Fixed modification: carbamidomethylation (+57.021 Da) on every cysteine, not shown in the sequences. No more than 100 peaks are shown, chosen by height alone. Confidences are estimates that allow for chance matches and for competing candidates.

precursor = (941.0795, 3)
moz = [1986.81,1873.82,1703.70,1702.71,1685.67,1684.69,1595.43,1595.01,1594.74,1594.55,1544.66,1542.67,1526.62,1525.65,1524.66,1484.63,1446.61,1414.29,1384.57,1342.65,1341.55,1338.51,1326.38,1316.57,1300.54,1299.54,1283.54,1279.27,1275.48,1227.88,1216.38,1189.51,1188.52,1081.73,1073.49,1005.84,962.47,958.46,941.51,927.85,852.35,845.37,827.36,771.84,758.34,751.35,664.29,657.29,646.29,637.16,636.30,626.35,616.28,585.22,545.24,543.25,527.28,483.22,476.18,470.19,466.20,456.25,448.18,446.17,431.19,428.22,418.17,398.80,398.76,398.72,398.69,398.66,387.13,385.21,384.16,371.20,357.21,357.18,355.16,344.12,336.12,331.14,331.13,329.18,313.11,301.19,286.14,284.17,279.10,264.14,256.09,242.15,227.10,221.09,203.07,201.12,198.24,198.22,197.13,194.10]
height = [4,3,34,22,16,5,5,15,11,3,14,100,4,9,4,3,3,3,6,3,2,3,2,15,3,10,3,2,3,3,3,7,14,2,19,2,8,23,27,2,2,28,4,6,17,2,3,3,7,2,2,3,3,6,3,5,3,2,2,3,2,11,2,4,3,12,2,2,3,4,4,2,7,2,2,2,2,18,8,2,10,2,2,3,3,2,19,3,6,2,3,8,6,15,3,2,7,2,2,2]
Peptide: GYDSAGLAVDAVCPEQDDLSTNDGSHK 0.99
PTMs: only the fixed ones
Chemical formula: C115H177N33O48S
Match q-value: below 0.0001
Annotation: 201.12 int. LS | 203.07 int. DS | 221.09 b2 | 227.10 int. PE | 242.15 int. AGL | 279.10 int. YD | 284.17 y2 | 286.14 int. AVD | 313.11 int. TND-H2O | 329.18 int. SAGL | 331.13 int. TND | 331.14 int. AVC | 336.12 b3 | 355.16 int. PEQ | 357.18 int. AVDA | 371.20 y3 | 385.21 int. VDAV | 387.13 int. CPE | 428.22 y4 | 446.17 int. DAVC | 470.19 int. PEQD | 476.18 b5-H2O | 543.25 y5 | 585.22 int. PEQDD | 636.30 a7 | 646.29 b7-H2O | 657.29 y6 | 664.29 b7 | 758.34 y7 | 771.84 y14²⁺ | 827.36 y8-H2O | 845.37 y8 | 958.46 y9 | 1073.49 y10 | 1188.52 y11 | 1299.54 y12-NH3 | 1300.54 y12-NH3 13C | 1316.57 y12 | 1524.66 y14-H2O | 1525.65 y14-NH3 | 1542.67 y14 | 1684.69 y15-H2O | 1685.67 y15-NH3 | 1702.71 y15 | 1703.70 y15 13C

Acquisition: The sample was sourced from Schistosoma mansoni. Sample conditions: material: esophageal fragment; time: adult, 45 days after mouse infection. Protein cleavage by trypsin.